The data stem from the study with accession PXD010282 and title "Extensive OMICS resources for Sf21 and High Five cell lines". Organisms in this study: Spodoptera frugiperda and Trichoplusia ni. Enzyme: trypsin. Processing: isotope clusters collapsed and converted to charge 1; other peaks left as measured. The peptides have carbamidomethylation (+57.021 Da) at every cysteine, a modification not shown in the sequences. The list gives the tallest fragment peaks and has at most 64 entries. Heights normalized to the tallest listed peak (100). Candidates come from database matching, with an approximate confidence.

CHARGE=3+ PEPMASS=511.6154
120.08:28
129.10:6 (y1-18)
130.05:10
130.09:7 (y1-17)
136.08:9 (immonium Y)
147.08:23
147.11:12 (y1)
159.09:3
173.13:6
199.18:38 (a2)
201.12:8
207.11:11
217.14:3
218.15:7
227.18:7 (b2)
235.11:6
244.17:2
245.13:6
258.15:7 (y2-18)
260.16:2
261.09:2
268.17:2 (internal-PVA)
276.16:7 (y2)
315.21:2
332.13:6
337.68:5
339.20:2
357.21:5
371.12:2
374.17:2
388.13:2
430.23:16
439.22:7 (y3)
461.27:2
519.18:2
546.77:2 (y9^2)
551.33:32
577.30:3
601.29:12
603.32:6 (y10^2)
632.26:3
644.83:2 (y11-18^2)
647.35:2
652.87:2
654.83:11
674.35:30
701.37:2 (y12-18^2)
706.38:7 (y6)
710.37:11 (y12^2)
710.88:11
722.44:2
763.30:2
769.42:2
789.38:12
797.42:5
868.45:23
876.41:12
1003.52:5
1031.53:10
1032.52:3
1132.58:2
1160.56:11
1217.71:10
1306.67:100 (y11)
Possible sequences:
1. LITLDRDPVAYEK (0.99)
Chemical formula: C69H113N17O22
Calculated monoisotopic mass: 1531.8246 Da
Share of listed intensity explained: 39%
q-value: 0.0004
Order taken from the database: D5-D7, P8-A10